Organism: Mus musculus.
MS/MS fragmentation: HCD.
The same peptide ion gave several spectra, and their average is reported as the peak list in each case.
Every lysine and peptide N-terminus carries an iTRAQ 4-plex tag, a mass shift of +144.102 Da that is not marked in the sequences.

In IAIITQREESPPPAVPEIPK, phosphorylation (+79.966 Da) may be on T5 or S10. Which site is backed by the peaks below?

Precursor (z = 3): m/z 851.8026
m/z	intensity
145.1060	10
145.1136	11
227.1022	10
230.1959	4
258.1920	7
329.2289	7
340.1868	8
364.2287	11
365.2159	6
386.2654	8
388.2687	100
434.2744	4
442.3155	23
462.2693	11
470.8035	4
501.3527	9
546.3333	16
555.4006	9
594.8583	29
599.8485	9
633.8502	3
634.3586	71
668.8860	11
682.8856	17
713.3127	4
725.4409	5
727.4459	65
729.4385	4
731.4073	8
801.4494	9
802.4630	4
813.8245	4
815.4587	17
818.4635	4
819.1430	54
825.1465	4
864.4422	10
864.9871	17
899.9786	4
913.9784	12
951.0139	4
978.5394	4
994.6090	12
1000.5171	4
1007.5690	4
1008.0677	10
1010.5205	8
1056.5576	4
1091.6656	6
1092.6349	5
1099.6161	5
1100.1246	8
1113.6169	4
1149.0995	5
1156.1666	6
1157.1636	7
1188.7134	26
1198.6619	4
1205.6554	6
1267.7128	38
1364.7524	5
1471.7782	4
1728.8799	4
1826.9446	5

The modification is on S10: IAIITQREES[Phospho]PPPAVPEIPK. b7++ at 470.8035 and b9++ at 599.8485: consistent with S10, not with T5.

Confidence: 0.99
Peaks accounted for: 388.2687 is y2, 634.3586 is b10-H3PO4++, 727.4459 is y5, 819.1430 is precursor-H3PO4+++, 1267.7128 is b10-H3PO4, 594.8583 is y10++, 1188.7134 is y10, 442.3155 is b3, 864.9871 is b15-H3PO4++, 682.8856 is b11-H3PO4++, 815.4587 is b14-H3PO4++, 546.3333 is y9++, 994.6090 is y8, 913.9784 is b15++, 364.2287 is y5++, 462.2693 is internal PPPAV, 1008.0677 is y17-H3PO4++ 13C, 227.1022 is internal PE, 864.4422 is b14++, 145.1060 is cleaved tag, 501.3527 is y3, 599.8485 is b9++, 555.4006 is b4, 340.1868 is internal PEI, 1100.1246 is y19-H3PO4++ 13C, 731.4073 is b12-H3PO4++, 329.2289 is b2, 258.1920 is b1, 365.2159 is internal PPAV, 1091.6656 is y9, 1826.9446 is b15, 1099.6161 is y19-H3PO4++, 1364.7524 is b11-H3PO4, 951.0139 is y16-H3PO4++, 230.1959 is a1, 1007.5690 is y17-H3PO4++, 1056.5576 is y17++, 470.8035 is b7++